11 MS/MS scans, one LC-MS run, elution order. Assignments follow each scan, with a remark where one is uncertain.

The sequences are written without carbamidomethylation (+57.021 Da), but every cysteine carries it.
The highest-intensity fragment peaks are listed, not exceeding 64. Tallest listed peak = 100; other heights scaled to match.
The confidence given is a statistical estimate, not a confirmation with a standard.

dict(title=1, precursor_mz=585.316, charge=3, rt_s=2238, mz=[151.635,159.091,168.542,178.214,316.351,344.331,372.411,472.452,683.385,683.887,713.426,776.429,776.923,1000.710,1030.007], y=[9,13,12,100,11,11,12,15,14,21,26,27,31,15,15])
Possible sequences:
#1 TTWAIKHAASNPSK(+114.04)K (unlikely)
#2 TTWAIK(+114.04)HAASNPSKK (unlikely)
#3 TTWAIKHAASNPSKK(+114.04) (unlikely)
Marked peaks (first sequence): 159.091 -> imm(W), 683.385 -> y12 2+, 683.887 -> y12 2+ M+1, 776.429 -> y13 2+

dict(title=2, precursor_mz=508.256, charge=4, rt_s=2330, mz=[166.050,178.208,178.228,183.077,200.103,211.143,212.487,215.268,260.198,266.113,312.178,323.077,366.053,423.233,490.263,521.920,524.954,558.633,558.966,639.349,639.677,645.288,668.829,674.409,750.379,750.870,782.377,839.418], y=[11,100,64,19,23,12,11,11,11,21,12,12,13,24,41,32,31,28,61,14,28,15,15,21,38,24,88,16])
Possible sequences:
#1 AQGPLPNQHSLK(+114.04)GM(+15.99)EHR (probable)
Bonds covered: 3 of 16 | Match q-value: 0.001
Marked peaks: 183.077 -> b2-NH3, 200.103 -> b2, 312.178 -> y2, 521.920 -> y12 3+, 750.379 -> y12-CH4SO 2+, 782.377 -> y12 2+

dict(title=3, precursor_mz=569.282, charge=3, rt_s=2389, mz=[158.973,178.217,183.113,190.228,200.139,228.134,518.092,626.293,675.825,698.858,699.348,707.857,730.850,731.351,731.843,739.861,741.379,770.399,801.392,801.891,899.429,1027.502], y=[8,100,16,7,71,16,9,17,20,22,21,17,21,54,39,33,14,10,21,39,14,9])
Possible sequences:
#1 NIQVSHQEFSK(+114.04)M(+15.99)K (probable)
#2 NIQVSHQEFSKM(+15.99)K(+114.04) (unlikely)
Bonds covered: 6 of 12 | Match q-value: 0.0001
Marked peaks (first sequence): 200.139 -> a2, 228.134 -> b2, 626.293 -> y9 2+, 675.825 -> y10 2+, 707.857 -> y11-CH4SO 2+, 730.850 -> y11-H2O 2+, 731.351 -> y11-NH3 2+, 739.861 -> y11 2+, 770.399 -> y5, 899.429 -> y6, 1027.502 -> y7

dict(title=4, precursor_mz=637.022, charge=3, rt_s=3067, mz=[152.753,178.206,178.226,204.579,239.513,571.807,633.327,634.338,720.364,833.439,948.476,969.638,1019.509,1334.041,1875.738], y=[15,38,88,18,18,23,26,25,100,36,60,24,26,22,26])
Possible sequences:
#1 KHLLPVTTADLSSK(+114.04)ER (probable)
Bonds covered: 5 of 15 | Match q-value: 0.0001
Marked peaks: 633.327 -> y4, 720.364 -> y5, 833.439 -> y6, 948.476 -> y7, 1019.509 -> y8

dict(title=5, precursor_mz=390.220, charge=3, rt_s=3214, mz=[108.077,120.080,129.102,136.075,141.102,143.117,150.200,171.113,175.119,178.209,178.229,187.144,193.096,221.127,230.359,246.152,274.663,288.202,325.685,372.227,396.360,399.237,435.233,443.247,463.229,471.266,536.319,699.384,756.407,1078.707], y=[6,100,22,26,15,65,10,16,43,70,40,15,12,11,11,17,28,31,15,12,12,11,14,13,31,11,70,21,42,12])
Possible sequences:
#1 AVK(+114.04)GYFTLR (confident)
Bonds covered: 6 of 8 | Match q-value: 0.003
Marked peaks: 120.080 -> imm(F), 136.075 -> imm(Y), 143.117 -> a2, 171.113 -> b2, 175.119 -> y1, 288.202 -> y2, 372.227 -> y3-NH3, 399.237 -> internal VK(+114.04)G, 463.229 -> internal K(+114.04)GY, 536.319 -> y4, 699.384 -> y5, 756.407 -> y6

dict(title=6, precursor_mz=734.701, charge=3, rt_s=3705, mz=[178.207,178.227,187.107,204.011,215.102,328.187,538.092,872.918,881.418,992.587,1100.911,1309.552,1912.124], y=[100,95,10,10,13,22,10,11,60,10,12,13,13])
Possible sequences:
#1 DVLLPLK(+114.04)SGSDSSQADQEAK (possible)
Marked peaks: 187.107 -> a2, 215.102 -> b2, 328.187 -> b3, 872.918 -> y16-NH3 2+, 881.418 -> y16 2+, 1309.552 -> y13

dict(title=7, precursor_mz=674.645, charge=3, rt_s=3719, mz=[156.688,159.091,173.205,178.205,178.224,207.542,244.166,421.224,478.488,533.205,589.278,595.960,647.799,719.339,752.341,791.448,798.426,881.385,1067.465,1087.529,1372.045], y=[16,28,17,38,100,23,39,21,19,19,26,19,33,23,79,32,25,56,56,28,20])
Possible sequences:
#1 NPEMLK(+114.04)QWEYCGQPK (probable)
Bonds covered: 6 of 14 | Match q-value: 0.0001
Marked peaks: 159.091 -> imm(W), 244.166 -> y2, 589.278 -> y5, 719.339 -> y10 2+, 752.341 -> y6, 881.385 -> y7, 1067.465 -> y8

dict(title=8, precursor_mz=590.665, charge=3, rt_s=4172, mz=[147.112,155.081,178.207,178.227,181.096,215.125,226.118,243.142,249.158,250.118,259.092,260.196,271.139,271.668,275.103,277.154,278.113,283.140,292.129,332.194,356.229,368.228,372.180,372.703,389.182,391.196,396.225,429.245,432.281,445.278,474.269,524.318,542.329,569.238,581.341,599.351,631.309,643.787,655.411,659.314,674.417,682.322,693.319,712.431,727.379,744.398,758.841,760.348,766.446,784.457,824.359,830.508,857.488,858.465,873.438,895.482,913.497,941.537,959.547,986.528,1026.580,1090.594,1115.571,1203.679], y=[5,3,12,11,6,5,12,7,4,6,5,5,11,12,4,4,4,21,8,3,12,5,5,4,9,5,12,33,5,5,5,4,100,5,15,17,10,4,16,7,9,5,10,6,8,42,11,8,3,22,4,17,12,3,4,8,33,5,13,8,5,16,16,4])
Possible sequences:
#1 LK(+114.04)PQYLEELPGQLK (confident)
Bonds covered: 10 of 13 | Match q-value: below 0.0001
Marked peaks: 147.112 -> y1, 155.081 -> internal PG, 226.118 -> internal PQ, 249.158 -> internal YL-CO, 259.092 -> internal EE, 260.196 -> y2, 271.668 -> y5 2+, 277.154 -> internal YL, 283.140 -> internal PGQ, 292.129 -> internal QY, 356.229 -> b2, 372.703 -> b5 2+, 389.182 -> internal PQY, 396.225 -> internal LPGQ, 429.245 -> b6 2+, 445.278 -> y4, 542.329 -> y5, 581.341 -> b4, 631.309 -> internal PQYLE, 655.411 -> y6, 727.379 -> b5-NH3, 744.398 -> b5, 760.348 -> internal PQYLEE, 766.446 -> y7-H2O, 784.457 -> y7, 857.488 -> b6, 895.482 -> y8-H2O, 913.497 -> y8, 986.528 -> b7, 1026.580 -> y9, 1115.571 -> b8

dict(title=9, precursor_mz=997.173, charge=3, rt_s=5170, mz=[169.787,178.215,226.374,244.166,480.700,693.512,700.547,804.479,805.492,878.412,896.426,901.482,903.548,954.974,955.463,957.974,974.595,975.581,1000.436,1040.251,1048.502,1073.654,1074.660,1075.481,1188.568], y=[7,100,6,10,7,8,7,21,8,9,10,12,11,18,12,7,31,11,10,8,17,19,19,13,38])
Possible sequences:
#1 K(+114.04)GEQM(+15.99)NSAVLPEMENQVAVSSLSAVIK (possible)
Marked peaks: 804.479 -> y8, 901.482 -> y17 2+, 903.548 -> y9, 974.595 -> y10, 1073.654 -> y11, 1074.660 -> y11 M+1, 1075.481 -> b9, 1188.568 -> b10

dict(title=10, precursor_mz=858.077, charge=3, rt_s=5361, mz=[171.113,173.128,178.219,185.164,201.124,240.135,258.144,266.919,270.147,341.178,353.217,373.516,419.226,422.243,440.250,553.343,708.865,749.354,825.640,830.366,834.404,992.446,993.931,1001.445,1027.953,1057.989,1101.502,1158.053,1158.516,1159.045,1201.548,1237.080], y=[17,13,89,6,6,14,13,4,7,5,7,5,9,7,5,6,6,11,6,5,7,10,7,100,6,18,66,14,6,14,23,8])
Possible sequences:
#1 VAAESCK(+114.04)ADVVELLLSHADCDR (possible)
Marked peaks: 171.113 -> b2, 1057.989 -> y17 2+, 1101.502 -> y18 2+, 1201.548 -> y20 2+, 1237.080 -> y21 2+

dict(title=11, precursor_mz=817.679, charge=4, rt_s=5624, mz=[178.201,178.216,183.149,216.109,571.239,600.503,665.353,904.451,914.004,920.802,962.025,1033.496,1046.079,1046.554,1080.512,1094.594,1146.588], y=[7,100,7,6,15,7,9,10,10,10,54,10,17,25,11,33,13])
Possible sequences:
#1 ADIPLPEGEASPPAPPLK(+114.04)QVLEMQEQLQK (probable)
Bonds covered: 7 of 28 | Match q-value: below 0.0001
Marked peaks: 571.239 -> internal PEGEAS, 665.353 -> y16 3+, 904.451 -> y7, 962.025 -> y15 2+, 1033.496 -> y8, 1046.079 -> y17 2+, 1080.512 -> b11, 1094.594 -> y18 2+, 1146.588 -> y9

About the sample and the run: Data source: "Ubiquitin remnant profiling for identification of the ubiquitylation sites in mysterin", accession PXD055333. The sample is from Homo sapiens. The peptides result from digestion with trypsin. Mass spectrometer: Orbitrap Fusion Lumos. Fragmentation method: HCD.